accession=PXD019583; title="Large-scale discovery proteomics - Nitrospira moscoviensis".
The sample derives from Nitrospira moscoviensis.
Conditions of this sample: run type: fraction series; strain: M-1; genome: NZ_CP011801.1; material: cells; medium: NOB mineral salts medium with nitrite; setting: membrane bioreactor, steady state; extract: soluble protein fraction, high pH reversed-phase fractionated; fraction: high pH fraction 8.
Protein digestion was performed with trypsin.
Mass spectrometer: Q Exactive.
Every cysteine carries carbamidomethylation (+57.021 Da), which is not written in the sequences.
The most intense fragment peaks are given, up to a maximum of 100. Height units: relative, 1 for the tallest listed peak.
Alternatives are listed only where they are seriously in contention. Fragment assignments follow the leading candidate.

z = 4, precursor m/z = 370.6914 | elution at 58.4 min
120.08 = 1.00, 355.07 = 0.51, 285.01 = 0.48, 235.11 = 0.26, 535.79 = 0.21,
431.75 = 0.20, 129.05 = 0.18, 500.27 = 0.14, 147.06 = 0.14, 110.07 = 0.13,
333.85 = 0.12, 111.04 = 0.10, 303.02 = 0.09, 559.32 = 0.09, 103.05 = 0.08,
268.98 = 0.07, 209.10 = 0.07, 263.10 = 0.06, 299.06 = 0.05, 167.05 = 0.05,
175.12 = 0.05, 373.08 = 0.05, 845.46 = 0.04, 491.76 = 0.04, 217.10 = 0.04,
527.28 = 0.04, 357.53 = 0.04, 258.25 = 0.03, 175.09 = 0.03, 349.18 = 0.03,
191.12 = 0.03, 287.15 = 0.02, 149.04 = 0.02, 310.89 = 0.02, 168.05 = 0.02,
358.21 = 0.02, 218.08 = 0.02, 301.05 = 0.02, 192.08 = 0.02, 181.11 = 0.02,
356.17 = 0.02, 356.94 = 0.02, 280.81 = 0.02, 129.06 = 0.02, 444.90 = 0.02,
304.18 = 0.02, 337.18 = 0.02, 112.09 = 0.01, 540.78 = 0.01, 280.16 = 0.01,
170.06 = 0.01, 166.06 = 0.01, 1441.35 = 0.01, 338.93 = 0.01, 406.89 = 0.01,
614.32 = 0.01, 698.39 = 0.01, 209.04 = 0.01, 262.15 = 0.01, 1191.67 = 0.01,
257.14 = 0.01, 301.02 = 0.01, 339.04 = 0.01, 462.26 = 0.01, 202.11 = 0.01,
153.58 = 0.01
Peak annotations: 110.07 immonium H, 112.09 immonium R-NH3, 120.08 immonium F, 175.12 y1, 181.11 internal AH-CO, 209.10 internal AH, 235.11 a2, 262.15 y2, 263.10 b2, 280.16 y5(2+), 304.18 internal FR, 333.85 y8(3+), 349.18 y3, 356.17 internal FAH, 357.53 y9(3+), 358.21 y6(2+), 431.75 y7(2+), 444.90 y11(3+), 462.26 y4, 491.76 y8-NH3(2+), 500.27 y8(2+), 527.28 y9-NH3(2+), 535.79 y9(2+), 559.32 y5, 698.39 y6-NH3, 845.46 y7-NH3
Peptide: FDFAHFRPLSSR (99%)
Precursor error: -3.6 ppm
Matched intensity: 53%
Cleavages seen: 11 of 11
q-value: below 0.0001
Protein: Alanine--tRNA ligase (alaS, A0A0K2GD80)
Organism: Nitrospira moscoviensis
Residues the ladder does not order: none